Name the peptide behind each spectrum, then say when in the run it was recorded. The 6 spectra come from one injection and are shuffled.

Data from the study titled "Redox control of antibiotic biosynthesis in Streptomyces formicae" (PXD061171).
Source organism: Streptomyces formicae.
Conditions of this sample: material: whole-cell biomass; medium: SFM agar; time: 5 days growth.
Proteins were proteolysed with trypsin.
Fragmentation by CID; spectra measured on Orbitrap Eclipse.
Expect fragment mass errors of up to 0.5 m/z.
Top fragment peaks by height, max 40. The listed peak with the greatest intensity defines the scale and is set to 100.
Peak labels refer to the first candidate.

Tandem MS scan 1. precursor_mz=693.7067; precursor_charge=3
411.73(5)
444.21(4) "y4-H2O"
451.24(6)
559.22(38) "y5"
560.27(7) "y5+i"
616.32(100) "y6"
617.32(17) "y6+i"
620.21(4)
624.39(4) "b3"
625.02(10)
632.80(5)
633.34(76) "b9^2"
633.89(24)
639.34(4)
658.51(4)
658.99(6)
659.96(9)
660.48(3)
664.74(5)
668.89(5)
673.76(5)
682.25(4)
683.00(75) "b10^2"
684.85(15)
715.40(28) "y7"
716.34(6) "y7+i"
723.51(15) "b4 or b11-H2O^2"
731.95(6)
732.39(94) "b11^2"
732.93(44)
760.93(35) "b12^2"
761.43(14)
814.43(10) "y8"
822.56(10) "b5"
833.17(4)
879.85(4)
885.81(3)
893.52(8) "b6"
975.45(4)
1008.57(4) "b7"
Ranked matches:
- [+304.2071]-VGYVVADQEVVGPTGER: very strong
RT (min): 68.0

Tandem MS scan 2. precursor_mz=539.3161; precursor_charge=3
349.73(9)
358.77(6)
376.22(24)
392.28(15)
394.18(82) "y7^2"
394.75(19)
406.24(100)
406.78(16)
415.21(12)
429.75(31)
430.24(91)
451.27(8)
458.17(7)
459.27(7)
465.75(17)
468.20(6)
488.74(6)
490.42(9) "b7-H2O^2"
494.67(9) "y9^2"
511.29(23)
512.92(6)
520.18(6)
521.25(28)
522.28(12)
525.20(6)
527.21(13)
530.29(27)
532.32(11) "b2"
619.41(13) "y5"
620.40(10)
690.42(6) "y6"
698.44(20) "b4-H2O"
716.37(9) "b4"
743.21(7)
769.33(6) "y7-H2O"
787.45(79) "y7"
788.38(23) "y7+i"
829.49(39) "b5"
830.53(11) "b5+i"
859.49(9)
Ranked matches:
- [+304.2071]-NLPSLPATELTR: very strong
RT (min): 75.0

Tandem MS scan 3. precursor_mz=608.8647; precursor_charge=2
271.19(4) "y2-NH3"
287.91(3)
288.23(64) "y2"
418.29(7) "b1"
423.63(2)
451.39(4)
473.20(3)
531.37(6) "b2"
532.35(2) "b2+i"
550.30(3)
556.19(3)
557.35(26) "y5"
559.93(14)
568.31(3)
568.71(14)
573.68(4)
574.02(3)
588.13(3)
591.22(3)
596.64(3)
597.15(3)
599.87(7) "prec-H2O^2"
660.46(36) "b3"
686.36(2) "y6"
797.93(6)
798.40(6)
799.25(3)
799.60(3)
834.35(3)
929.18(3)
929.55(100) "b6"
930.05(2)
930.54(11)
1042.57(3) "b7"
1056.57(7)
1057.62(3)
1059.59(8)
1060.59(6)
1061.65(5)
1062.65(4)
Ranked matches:
- [+304.2071]-LLEPGDLR: very strong
RT (min): 72.0

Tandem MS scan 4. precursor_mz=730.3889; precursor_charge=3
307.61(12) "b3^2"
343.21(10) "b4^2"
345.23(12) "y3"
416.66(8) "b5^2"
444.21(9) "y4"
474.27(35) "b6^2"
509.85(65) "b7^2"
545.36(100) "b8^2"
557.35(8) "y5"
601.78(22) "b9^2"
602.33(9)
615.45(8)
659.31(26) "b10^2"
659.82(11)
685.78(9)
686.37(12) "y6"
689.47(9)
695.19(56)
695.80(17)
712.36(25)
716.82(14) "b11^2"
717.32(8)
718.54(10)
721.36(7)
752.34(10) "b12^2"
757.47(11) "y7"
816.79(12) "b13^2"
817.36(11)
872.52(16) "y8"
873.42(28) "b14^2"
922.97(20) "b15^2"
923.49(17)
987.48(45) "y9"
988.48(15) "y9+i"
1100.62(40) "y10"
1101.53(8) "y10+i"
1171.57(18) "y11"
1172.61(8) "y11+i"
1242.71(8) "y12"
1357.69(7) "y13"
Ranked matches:
- [+304.2071]-TAHAFDAALDDAELVVAR: very strong
RT (min): 86.1

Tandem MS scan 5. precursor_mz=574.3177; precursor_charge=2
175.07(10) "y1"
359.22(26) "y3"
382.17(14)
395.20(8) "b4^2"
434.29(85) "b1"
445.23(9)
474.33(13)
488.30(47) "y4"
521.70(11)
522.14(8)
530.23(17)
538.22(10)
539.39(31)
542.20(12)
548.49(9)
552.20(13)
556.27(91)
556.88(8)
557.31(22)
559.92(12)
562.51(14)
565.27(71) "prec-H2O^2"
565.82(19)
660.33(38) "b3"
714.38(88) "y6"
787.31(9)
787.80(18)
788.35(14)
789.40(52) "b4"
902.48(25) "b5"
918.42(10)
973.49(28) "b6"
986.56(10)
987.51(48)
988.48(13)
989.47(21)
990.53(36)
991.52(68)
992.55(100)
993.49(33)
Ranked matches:
- [+304.2071]-EPEELAR: very strong
RT (min): 46.7

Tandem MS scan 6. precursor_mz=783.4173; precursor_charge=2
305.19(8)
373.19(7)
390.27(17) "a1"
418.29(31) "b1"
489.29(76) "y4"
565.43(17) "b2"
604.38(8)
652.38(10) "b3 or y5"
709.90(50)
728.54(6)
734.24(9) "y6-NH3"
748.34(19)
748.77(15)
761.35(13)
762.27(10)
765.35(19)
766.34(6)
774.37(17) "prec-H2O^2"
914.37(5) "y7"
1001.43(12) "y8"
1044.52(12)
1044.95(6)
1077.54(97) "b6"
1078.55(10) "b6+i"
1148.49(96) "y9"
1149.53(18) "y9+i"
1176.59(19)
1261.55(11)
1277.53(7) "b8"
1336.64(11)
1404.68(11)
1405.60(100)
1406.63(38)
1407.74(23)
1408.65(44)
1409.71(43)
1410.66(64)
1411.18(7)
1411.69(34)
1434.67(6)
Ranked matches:
- [+304.2071]-IFSYVYAENR: very strong
RT (min): 102.1